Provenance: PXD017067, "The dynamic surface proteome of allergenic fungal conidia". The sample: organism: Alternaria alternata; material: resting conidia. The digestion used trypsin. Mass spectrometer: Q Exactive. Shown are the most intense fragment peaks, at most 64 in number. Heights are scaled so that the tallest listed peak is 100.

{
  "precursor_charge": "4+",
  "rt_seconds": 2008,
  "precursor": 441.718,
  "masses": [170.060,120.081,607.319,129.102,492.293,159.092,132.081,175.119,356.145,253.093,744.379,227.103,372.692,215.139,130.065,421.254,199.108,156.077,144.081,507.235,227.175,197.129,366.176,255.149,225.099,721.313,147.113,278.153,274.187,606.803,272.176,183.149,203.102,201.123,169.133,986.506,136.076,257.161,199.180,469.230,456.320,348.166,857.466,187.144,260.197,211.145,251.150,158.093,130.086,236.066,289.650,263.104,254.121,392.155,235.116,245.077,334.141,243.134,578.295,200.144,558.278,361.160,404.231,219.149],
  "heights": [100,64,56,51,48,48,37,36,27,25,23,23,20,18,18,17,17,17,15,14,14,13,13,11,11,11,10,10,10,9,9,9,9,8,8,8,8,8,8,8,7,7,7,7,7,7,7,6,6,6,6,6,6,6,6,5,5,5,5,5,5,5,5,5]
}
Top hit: WLDHPEELHDAFVR
Match confidence: almost certain, 99%
PTMs: none; Theoretical neutral mass: 1762.8427 Da; Explained intensity: 44%; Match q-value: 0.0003; Protein: Catalase-peroxidase (katG, A0A177E2R1); Location: 409-422; Measured neutral mass: 1762.843 Da
Matched peaks: 175.119 = y_1 | 274.187 = y_2 | 421.254 = y_3 | 492.293 = y_4 | 607.319 = y_5 | 744.379 = y_6 | 372.692 = y_6^2+ | 857.466 = y_7 | 986.506 = y_8 | 558.278 = y_9^2+ | 606.803 = y_10^2+ | 158.093 = y_1-17 | 257.161 = y_2-17 | 404.231 = y_3-17 | 272.176 = a_2 | 334.141 = internal DAF | 356.145 = internal PEE | 366.176 = internal LDH | 469.230 = internal PEEL | 721.313 = internal PEELHD | 120.081 = immonium F | 159.092 = immonium W